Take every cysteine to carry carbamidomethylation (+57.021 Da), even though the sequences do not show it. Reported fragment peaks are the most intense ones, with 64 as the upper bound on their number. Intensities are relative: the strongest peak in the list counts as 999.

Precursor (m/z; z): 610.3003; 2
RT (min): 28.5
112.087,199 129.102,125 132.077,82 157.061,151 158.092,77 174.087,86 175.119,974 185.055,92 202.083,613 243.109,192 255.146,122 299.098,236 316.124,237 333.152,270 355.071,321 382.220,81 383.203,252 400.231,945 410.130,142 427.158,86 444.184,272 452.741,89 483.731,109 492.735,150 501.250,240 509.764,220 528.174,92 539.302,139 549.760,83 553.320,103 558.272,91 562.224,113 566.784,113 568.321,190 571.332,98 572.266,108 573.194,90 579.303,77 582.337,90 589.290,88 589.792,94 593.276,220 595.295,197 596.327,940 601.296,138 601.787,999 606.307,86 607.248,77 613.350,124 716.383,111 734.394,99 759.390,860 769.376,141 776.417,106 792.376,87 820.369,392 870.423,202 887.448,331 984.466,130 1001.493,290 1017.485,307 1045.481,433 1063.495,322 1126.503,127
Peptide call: SNNQYGRPQR
Reliability: very high
Intensity explained: 70%
Bonds covered: 7 of 9
Protein match: Zinc-binding protein (GQ588_05010, A0A857DFI9)
Protein positions: 51-60
Species: Dehalobacter restrictus
Neutral mass: 1218.586 Da
Order taken from the database: G6-R7, P8-Q9
Annotated peaks:
112.087,199(imm(R-NH3)) 129.102,125(n/a) 132.077,82(n/a) 157.061,151(n/a) 158.092,77(y1-NH3) 174.087,86(a2) 175.119,974(y1) 185.055,92(b2-NH3) 202.083,613(b2) 243.109,192(internal NQ) 255.146,122(n/a) 299.098,236(b3-NH3) 316.124,237(b3) 333.152,270(n/a) 355.071,321(n/a) 382.220,81(y3-H2O) 383.203,252(y3-NH3) 400.231,945(y3) 410.130,142(n/a) 427.158,86(b4-NH3) 444.184,272(b4) 452.741,89(y7++) 483.731,109(n/a) 492.735,150(n/a) 501.250,240(y8-NH3++) 509.764,220(y8++) 528.174,92(n/a) 539.302,139(y4-NH3) 549.760,83(n/a) 553.320,103(n/a) 558.272,91(y9-NH3++) 562.224,113(n/a) 566.784,113(y9++) 568.321,190(n/a) 571.332,98(n/a) 572.266,108(n/a) 573.194,90(n/a) 579.303,77(n/a) 582.337,90(n/a) 589.290,88(n/a) 589.792,94(n/a) 593.276,220(n/a) 595.295,197(n/a) 596.327,940(y5-NH3) 601.296,138(precursor-H2O++) 601.787,999(precursor-NH3++) 606.307,86(n/a) 607.248,77(b5) 613.350,124(y5) 716.383,111(n/a) 734.394,99(n/a) 759.390,860(y6-NH3) 769.376,141(n/a) 776.417,106(y6) 792.376,87(a7) 820.369,392(b7) 870.423,202(n/a) 887.448,331(y7-NH3) 984.466,130(n/a) 1001.493,290(y8-NH3) 1017.485,307(a9) 1045.481,433(b9) 1063.495,322(n/a) 1126.503,127(n/a)

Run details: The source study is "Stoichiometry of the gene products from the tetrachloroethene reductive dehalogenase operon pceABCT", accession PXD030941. The sample under study is from Dehalobacter restrictus. The protease used was trypsin. Instrument = Orbitrap Exploris 480; fragmentation = HCD.